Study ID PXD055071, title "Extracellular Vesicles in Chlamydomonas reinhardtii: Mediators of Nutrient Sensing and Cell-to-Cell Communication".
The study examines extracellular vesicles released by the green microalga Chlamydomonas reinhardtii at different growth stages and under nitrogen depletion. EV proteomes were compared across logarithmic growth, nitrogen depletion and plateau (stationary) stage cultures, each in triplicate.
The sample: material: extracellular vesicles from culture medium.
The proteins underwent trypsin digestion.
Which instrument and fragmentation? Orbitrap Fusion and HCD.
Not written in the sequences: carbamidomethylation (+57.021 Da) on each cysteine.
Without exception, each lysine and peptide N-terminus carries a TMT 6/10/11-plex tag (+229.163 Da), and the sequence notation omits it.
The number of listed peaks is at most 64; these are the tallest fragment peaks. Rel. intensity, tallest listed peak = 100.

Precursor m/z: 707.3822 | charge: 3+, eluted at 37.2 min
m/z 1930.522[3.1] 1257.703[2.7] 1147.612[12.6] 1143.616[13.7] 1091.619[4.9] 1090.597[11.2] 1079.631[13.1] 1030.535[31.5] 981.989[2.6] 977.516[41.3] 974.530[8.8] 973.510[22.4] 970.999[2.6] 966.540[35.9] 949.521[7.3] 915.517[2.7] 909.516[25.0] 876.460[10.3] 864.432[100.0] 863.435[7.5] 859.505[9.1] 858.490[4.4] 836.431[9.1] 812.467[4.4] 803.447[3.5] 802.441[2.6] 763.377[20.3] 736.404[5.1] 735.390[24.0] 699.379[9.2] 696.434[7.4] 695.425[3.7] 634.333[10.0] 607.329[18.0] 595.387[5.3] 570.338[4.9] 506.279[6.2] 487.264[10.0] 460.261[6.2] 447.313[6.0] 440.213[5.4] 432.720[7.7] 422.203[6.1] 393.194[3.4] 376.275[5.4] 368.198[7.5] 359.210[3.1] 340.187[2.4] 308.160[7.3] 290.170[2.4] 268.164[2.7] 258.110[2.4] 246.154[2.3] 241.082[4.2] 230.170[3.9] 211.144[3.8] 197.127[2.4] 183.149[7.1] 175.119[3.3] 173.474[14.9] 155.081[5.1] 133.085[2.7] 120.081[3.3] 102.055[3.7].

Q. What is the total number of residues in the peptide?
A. 16 residues long.

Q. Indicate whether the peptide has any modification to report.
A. Yes. Reportable: oxidation on M14.

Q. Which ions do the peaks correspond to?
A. y1 +R (175.12); y2 +A (246.15); y3 +M(+15.99) (393.19); y4 +L (506.28); y5 +Q (634.33); y6 +E (763.38); y7 +L (876.46); y8 +P (973.51); y8(2+) (487.26); y9 +G (1030.54); y10 +L (1143.62); b1 +E (359.21); b2 +T (460.26); b3 +F (607.33); b4 +Q (735.39); b5 +E (864.43); b6 +I (977.52); b7 +L (1090.60); b8 +G (1147.61); y5-CH4SO (570.34); y6-CH4SO (699.38); y7-CH4SO (812.47); y8-CH4SO (909.52); y9-CH4SO (966.54); a5 (836.43); a6 (949.52); internal GP (155.08); internal PL-CO (183.15); internal PL (211.14); internal QE (258.11); internal LGP (268.16); internal PLE (340.19); imm(E) (102.06); imm(F) (120.08); tag ion (230.17)

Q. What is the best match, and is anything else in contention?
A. ETFQEILGPLEQLM(+15.99)AR, confident, 99%